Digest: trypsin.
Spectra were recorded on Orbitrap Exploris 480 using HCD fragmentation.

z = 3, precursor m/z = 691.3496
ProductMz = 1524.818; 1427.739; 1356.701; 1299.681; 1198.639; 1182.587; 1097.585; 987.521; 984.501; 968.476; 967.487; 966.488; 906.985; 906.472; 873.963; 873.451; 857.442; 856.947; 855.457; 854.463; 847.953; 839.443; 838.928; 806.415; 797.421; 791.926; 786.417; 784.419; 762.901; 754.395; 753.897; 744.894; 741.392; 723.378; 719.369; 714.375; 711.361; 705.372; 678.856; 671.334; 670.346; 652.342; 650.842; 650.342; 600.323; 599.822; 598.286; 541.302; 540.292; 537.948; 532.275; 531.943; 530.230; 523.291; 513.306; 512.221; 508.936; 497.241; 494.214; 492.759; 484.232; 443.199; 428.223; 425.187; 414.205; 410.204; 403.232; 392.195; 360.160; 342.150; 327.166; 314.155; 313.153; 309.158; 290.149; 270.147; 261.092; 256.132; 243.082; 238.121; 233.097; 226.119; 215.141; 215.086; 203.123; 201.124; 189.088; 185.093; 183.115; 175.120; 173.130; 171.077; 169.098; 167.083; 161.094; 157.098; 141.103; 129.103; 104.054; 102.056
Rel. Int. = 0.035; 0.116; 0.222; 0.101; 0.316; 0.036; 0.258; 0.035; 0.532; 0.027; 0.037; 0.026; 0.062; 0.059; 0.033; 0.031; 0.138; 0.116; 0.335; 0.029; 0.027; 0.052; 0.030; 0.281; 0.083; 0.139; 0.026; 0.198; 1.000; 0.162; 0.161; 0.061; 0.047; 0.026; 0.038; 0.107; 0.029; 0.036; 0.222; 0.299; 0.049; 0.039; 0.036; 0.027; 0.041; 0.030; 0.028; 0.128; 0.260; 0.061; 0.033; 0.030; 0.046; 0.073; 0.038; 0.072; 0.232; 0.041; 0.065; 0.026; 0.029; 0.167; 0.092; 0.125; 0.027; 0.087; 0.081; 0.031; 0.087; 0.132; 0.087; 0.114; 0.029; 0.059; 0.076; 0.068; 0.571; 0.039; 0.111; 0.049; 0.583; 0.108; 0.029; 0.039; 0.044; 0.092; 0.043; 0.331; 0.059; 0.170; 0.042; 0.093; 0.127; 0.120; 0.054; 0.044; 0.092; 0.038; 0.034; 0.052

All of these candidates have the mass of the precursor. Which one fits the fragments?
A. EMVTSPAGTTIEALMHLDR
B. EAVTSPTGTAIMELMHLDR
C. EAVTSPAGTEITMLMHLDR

It is A, EMVTSPAGTTIEALMHLDR. Series b and y, matched ions: 23 for A, 6 for B and 6 for C.

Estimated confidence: 0.99
Fragment ions:
y1	175.120
y2	290.149
y3	403.232
y4	540.292
y5	671.334
y6	784.419
y7	855.457
y8	984.501
y9	1097.585
y10	1198.639
y10(2+)	599.822
y11	1299.681
y11(2+)	650.342
y12	1356.701
y12(2+)	678.856
y13	1427.739
y13(2+)	714.375
y14(2+)	762.901
y15(2+)	806.415
y16(2+)	856.947
y17(2+)	906.472
b2	261.092
b3	360.160
y5-H2O(2+)	327.166
y8-H2O	966.488
y12-NH3(2+)	670.346
y13-H2O(2+)	705.372
y14-H2O(2+)	753.897
b2-H2O	243.082
b3-H2O	342.150
b4-H2O	443.199
b5-H2O	530.230
a1	102.056
a2	233.097
int(PA-CO)	141.103
int(SP-CO)	157.098
int(TS-CO)	161.094
int(SP-H2O)	167.083
int(PA)	169.098
int(TS-H2O)	171.077
int(VT-CO)	173.130
int(VT-H2O)	183.115
int(SP)	185.093
int(TS)	189.088
int(VT)	201.124
int(TI)	215.141
int(PAG)	226.119
int(SPA-H2O)	238.121
int(SPA)	256.132
int(SPAG)	313.153
int(PAGTTI)	541.302
imm. M	104.054
y10(2+)+i	600.323
y11(2+)+i	650.842
y14-H2O(2+)+i	754.395
y16(2+)+i	857.442